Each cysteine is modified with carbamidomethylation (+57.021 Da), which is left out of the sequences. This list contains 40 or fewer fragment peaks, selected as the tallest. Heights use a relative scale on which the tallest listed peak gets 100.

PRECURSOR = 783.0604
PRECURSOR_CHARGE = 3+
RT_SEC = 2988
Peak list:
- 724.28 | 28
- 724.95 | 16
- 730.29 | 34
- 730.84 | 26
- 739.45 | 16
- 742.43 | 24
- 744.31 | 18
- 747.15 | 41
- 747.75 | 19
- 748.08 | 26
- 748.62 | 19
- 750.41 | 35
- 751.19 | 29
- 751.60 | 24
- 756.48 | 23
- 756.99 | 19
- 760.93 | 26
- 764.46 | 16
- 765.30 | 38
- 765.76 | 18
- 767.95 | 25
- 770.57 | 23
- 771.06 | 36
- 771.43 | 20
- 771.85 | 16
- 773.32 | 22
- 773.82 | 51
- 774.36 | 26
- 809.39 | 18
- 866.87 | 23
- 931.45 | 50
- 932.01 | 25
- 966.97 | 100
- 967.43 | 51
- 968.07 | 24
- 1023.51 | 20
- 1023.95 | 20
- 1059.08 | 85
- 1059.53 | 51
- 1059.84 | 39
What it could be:
* TEALAEDAVSGSDLDSKQELLR	0.90
Modified residues: none
Formula: C97H163N27O40
Precursor neutral mass: 2346.159 Da
Residues the ladder does not order: T1-E2, S10-R22
Fragment assignments:
966.97: y(18)(2+)
1059.08: y(20)(2+)
773.82: y(14)(2+)
931.45: y(17)(2+)
730.29: b(7)
724.28: y(13)(2+)
866.87: y(16)(2+)
1023.51: y(19)(2+)
809.39: y(15)(2+)

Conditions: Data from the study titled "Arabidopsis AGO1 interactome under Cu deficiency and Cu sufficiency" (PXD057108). The biological source of the sample is Arabidopsis thaliana. The peptides come from proteins digested with trypsin. Spectra were recorded on Orbitrap Fusion using CID fragmentation. MS2 resolution: low (0.5 m/z tolerance).